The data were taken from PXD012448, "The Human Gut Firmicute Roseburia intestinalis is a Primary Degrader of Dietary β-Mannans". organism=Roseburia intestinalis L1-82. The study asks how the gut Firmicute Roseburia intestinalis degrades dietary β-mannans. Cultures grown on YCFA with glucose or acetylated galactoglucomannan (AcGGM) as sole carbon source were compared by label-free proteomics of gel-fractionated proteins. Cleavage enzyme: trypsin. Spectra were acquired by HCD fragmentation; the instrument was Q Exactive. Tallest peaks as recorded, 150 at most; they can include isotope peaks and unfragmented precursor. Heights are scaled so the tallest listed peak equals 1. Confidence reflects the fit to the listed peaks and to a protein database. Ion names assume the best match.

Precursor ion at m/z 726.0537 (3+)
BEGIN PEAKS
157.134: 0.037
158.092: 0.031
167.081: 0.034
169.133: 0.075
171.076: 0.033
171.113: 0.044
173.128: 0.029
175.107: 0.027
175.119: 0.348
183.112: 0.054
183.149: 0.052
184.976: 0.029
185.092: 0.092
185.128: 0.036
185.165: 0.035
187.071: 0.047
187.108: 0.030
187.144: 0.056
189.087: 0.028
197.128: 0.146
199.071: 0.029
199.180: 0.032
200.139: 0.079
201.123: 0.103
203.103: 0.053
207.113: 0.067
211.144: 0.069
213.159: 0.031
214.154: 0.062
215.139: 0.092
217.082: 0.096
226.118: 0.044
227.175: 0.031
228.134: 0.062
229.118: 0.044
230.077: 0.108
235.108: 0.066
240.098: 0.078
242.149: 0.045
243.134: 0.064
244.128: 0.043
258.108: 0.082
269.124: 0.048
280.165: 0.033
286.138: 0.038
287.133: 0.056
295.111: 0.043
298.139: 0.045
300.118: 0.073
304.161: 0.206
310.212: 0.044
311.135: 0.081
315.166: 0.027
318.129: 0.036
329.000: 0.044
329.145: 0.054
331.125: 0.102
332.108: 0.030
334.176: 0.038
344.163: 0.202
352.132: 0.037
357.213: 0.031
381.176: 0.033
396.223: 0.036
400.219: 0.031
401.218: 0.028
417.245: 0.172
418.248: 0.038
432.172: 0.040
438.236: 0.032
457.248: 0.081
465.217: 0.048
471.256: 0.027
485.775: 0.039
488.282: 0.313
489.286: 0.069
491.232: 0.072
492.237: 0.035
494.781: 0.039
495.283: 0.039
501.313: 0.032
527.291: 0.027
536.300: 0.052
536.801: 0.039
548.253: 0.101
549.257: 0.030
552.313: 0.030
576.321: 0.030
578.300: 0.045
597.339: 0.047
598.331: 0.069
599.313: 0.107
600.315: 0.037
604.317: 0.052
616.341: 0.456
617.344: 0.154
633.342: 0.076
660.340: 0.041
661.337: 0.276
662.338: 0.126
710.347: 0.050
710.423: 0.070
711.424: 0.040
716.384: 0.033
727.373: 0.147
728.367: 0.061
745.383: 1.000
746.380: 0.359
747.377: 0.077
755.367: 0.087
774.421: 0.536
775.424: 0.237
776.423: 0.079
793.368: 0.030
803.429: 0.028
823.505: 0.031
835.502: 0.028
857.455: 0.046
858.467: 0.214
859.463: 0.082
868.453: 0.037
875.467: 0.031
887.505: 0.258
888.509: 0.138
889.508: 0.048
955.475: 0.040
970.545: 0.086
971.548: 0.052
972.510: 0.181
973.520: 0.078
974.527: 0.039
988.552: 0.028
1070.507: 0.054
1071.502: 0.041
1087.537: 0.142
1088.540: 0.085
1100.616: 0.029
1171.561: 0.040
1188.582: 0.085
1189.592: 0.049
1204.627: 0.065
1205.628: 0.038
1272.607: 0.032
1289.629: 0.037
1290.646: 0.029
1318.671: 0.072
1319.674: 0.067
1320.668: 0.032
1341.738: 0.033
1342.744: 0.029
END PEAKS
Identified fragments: 175.119 y1 | 304.161 y2 | 417.245 y3 | 488.282 y4 | 616.341 y5 | 745.383 y6 | 858.467 y7 | 972.510 y8 | 1087.537 y9 | 1188.582 y10 | 1289.629 y11 | 211.144 b2 | 310.212 b3 | 457.248 b4 | 604.317 b5 | 661.337 b6 | 774.421 b7 | 887.505 b8 | 988.552 b9 | 1204.627 b11 | 1318.671 b12 | 158.092 y1-NH3 | 287.133 y2-NH3 | 400.219 y3-NH3 | 471.256 y4-NH3 | 598.331 y5-H2O | 599.313 y5-NH3 | 955.475 y8-NH3 | 1070.507 y9-NH3 | 1171.561 y10-NH3 | 1272.607 y11-NH3 | 597.339 b6-CH4SO | 710.423 b7-CH4SO | 823.505 b8-CH4SO | 970.545 b9-H2O | 183.149 a2 | 576.321 a5 | 633.342 a6 | 157.134 internal AI-CO | 169.133 internal PV-CO | 171.113 internal GI | 175.107 internal TT-CO | 185.092 internal TT-H2O | 185.128 internal AI | 187.144 internal LT-CO | 189.087 internal TD-CO | 197.128 internal PV | 199.071 internal TD-H2O | 199.180 internal IL-CO | 200.139 internal NI-CO | 203.103 internal TT | 215.139 internal LT | 217.082 internal TD | 227.175 internal IL | 228.134 internal NI | 230.077 internal DN | 240.098 internal EQ-H2O | 243.134 internal IE | 258.108 internal EQ | 295.111 internal M(+15.99)F | 300.118 internal TTD-H2O | 311.135 internal EQA-H2O | 318.129 internal TTD | 329.145 internal EQA | 331.125 internal TDN | 344.163 internal PVM(+15.99) | 352.132 internal M(+15.99)FG | 432.172 internal TTDN | 465.217 internal M(+15.99)FGI | 491.232 internal PVM(+15.99)F | 548.253 internal PVM(+15.99)FG | 418.248 y3 M+1 | 489.286 y4 M+1 | 492.237 internal PVM(+15.99)F M+1 | 549.257 internal PVM(+15.99)FG M+1 | 600.315 y5-NH3 M+1 | 617.344 y5 M+1 | 662.338 b6 M+1 | 711.424 b7-CH4SO M+1 | 746.380 y6 M+1 | 747.377 y6 M+2 | 775.424 b7 M+1 | 776.423 b7 M+2 | 859.463 y7 M+1 | 888.509 b8 M+1 | 889.508 b8 M+2 | 971.548 b9-H2O M+1 | 973.520 y8 M+1 | 974.527 y8 M+2 | 1071.502 y9-NH3 M+1 | 1088.540 y9 M+1 | 1189.592 y10 M+1 | 1205.628 b11 M+1 | 1319.674 b12 M+1 | 1320.668 b12 M+2
Candidate peptides:
1. IPVM(+15.99)FGILTTDNIEQAIER (99%)
Modified residues: oxidation on M4 | Theoretical neutral mass: 2175.1246 Da | Error: +6.8 ppm | Cleavages seen: 17 of 18 | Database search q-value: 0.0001